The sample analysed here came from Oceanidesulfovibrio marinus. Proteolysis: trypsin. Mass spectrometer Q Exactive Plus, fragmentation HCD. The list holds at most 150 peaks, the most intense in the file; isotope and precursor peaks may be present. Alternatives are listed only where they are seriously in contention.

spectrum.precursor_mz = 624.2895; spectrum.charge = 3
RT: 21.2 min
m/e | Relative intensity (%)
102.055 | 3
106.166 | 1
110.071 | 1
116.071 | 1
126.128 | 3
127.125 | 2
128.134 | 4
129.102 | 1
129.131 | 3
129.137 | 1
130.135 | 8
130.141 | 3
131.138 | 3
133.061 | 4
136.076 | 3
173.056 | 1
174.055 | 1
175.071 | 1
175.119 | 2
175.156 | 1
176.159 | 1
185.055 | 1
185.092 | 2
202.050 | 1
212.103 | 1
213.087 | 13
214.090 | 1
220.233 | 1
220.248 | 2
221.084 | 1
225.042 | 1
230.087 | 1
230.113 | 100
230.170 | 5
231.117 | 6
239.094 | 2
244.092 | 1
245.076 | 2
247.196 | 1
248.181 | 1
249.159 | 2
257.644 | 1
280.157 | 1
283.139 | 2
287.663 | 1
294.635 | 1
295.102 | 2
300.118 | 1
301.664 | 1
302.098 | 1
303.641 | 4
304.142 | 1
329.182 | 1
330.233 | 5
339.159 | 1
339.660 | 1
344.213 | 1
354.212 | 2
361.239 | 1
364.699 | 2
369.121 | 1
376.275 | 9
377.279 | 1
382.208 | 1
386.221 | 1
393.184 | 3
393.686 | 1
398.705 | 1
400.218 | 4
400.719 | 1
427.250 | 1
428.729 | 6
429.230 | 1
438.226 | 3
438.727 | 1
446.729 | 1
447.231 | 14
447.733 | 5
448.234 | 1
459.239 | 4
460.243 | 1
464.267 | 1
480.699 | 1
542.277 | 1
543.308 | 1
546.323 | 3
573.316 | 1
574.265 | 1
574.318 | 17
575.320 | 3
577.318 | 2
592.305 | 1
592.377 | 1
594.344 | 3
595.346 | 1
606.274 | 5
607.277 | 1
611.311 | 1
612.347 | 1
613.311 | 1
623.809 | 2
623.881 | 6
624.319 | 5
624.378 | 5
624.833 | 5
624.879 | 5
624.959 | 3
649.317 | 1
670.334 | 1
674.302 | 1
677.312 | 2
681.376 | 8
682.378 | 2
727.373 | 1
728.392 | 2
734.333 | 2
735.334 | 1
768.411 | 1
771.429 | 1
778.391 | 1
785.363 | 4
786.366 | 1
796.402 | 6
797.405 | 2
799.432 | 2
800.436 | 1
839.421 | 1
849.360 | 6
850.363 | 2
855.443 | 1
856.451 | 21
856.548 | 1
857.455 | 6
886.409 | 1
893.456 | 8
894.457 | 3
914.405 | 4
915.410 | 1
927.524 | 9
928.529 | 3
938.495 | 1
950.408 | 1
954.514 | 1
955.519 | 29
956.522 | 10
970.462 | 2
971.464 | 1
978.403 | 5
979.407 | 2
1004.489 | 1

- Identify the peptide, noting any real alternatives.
  (+229.16)-NDM(+15.99)AGDEPDSW(+31.99)K(+229.16)
Confidence: fairly confident
Other contenders: -

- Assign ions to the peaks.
  376.28 [y1], 594.34 [y2], 681.38 [y3], 796.40 [y4], 398.71 [y4 2+], 893.46 [y5], 447.23 [y5 2+], 344.21 [b1], 459.24 [b2], 606.27 [b3], 677.31 [b4], 734.33 [b5], 849.36 [b6], 978.40 [b7], 577.32 [y2-NH3], 778.39 [y4-H2O], 438.23 [y5-H2O 2+], 1004.49 [y6-H2O], 542.28 [b3-CH4SO], 613.31 [b4-CH4SO], 670.33 [b5-CH4SO], 785.36 [b6-CH4SO], 914.41 [b7-CH4SO], 649.32 [a4], 950.41 [a7], 244.09 [int(AGD)], 300.12 [int(PDS)], 302.10 [int(GDE)], 102.06 [imm. E], 230.17 [whole tag], 126.13 [reporter ion], 127.13 [reporter ion], 128.13 [reporter ion], 129.13 [reporter ion], 129.14 [reporter ion], 130.14 [reporter ion], 130.14 [reporter ion], 131.14 [reporter ion], 377.28 [y1 13C], 438.73 [y5-H2O 2+ 13C], 447.73 [y5 2+ 13C], 448.23 [y5 2+ 13C2], 460.24 [b2 13C], 595.35 [y2 13C], 607.28 [b3 13C], 682.38 [y3 13C], 735.33 [b5 13C], 786.37 [b6-CH4SO 13C], 797.41 [y4 13C], 850.36 [b6 13C], 894.46 [y5 13C], 915.41 [b7-CH4SO 13C], 979.41 [b7 13C]

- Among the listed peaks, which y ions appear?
  y1, y2, y3, y4 and y5.